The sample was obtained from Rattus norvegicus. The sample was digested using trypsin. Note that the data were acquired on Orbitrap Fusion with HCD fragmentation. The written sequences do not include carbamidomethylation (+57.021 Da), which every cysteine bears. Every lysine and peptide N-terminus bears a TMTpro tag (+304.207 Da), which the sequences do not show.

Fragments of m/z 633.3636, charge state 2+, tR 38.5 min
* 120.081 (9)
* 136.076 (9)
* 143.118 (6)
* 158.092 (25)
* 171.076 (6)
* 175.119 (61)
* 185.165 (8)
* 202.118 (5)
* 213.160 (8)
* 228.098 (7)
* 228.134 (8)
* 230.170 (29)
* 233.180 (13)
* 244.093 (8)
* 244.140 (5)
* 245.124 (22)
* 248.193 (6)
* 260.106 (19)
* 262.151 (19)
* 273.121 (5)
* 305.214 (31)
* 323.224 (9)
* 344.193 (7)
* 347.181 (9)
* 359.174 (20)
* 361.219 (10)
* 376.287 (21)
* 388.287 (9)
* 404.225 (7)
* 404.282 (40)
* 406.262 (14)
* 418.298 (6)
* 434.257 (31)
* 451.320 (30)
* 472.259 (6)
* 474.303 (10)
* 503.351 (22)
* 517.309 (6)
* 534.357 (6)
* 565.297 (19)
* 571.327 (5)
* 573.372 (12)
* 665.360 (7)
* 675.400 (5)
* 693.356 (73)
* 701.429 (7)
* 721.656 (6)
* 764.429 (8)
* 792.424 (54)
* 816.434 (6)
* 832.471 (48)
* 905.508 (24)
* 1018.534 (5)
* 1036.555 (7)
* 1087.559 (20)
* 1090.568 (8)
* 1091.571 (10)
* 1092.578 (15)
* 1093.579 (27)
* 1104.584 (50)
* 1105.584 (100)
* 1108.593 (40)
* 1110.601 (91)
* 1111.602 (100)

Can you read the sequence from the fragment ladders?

With m/z 633.3636 and charge 2+, the precursor has a neutral mass of 1264.713 Da.

Series: y; read from: C-terminus; start: water plus a proton (19.018):
y1 175.119: +156.101 = R
y2 262.151: +87.032 = S
y3 361.219: +99.068 = V
y4 474.303: +113.084 = L/I
y5 573.372: +99.069 = V
y6 701.429: +128.057 = Q
y7 832.471: +131.042 = M
From the last y ion to the intact peptide (MH+): 433.25 = E with the terminal +304.21

b ions read from the N-terminal end; the starting point is a proton (1.007):
b1 434.257: +433.250 = E with the terminal +304.21
b2 565.297: +131.040 = M
b3 693.356: +128.059 = Q
b4 792.424: +99.068 = V
b5 905.508: +113.084 = L/I
From the last b ion to the whole peptide (MH+, less water): 342.20 = a stretch of undetermined residues

Match = EMQVLVSR, mass (calc.) = 1264.713 Da. The mass differences alone cannot distinguish L from I.

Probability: 99%
Fragment assignments: 158.092 = y1-NH3; 175.119 = y1; 244.140 = y2-H2O; 245.124 = y2-NH3; 262.151 = y2; 305.214 = intact tag; 344.193 = y3-NH3; 359.174 = MQV internal; 361.219 = y3; 406.262 = a1; 434.257 = b1; 472.259 = MQVL internal; 474.303 = y4; 565.297 = b2; 573.372 = y5; 665.360 = a3; 693.356 = b3; 701.429 = y6; 764.429 = a4; 792.424 = b4; 832.471 = y7; 905.508 = b5